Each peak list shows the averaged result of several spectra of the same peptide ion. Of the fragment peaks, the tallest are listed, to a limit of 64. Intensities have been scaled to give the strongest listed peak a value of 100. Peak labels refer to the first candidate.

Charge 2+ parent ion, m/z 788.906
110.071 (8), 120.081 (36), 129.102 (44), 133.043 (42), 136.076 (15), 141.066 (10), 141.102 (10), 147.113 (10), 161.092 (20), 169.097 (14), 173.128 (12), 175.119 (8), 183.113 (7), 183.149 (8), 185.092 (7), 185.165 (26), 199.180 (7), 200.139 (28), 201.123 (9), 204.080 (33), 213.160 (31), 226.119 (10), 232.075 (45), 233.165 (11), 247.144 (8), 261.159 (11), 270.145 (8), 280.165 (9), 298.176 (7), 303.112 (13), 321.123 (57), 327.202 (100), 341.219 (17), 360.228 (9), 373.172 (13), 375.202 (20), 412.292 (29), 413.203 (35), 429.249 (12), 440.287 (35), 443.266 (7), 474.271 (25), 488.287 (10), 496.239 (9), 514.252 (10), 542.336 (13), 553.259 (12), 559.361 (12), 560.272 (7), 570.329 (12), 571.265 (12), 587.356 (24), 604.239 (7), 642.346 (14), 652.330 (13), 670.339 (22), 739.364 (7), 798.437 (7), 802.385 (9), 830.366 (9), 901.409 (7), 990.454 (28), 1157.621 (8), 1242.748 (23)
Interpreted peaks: b3 327.202; y3 321.123; immonium C(cam) 133.043; immonium F 120.081; int(PSID) 413.203; b4 440.287; b2 213.160; a4 412.292; y10 990.454; a2 185.165; b5 587.356; y2 161.092; int(NIF) 375.202; int(LNI) 341.219; y3-H2O 303.112; int(DTGV) 373.172; b5-NH3 570.329; int(PSIDTG) 571.265; a5 559.361; int(LNIF) 488.287; int(PSIDT) 514.252; int(PSI-H2O) 280.165; b11 1157.621; int(PSI) 298.176
Peptide matches:
1) VLNIFPSIDTGVC[Carbamidomethyl]AA, 0.99
Explained intensity: 53%
Bond coverage: 7 of 14
Protein match: Thiol peroxidase (tpx, P0A862)
Location: 49-63
Taxon: Escherichia coli
Stretches of unproven order: V1-L2, P6-G11

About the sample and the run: Species sampled: Escherichia coli. Fragment ions were generated by HCD.